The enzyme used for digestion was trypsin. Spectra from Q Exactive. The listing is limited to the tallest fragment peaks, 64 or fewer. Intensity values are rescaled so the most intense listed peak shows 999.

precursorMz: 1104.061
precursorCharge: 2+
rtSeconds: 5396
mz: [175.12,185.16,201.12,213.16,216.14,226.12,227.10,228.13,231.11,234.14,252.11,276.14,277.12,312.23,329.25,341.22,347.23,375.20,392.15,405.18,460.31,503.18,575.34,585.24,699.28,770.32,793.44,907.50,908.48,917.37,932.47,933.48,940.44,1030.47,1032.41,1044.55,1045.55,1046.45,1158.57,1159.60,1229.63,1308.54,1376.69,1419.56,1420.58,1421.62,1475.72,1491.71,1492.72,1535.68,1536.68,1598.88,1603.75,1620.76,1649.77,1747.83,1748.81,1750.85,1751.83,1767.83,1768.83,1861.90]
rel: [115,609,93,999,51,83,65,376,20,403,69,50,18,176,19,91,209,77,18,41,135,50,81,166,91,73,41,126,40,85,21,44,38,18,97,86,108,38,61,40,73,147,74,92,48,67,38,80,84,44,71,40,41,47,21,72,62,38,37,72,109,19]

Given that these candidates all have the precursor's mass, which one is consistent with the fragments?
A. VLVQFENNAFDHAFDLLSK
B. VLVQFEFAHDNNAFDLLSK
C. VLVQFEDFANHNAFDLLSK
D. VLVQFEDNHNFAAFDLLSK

Answer: C
Matched fragment ions of the b and y series: 11 for A, 12 for B, 16 for C and 12 for D.

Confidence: secure
Fragment matches: {"185.16": "a2", "201.12": "internal LS", "213.16": "b2", "216.14": "y2-H2O", "228.13": "internal VQ", "234.14": "y2", "252.11": "internal NH", "276.14": "internal QF", "277.12": "internal FE", "312.23": "b3", "341.22": "internal LVQ", "347.23": "y3", "375.20": "internal VQF", "405.18": "internal QFE", "460.31": "y4", "575.34": "y5", "793.44": "y7", "907.50": "y8", "1044.55": "y9", "1045.55": "y9 13C", "1158.57": "y10", "1229.63": "y11", "1376.69": "y12", "1491.71": "y13", "1492.72": "y13 13C", "1603.75": "y14-NH3", "1620.76": "y14", "1747.83": "b15", "1767.83": "y15", "1768.83": "y15 13C"}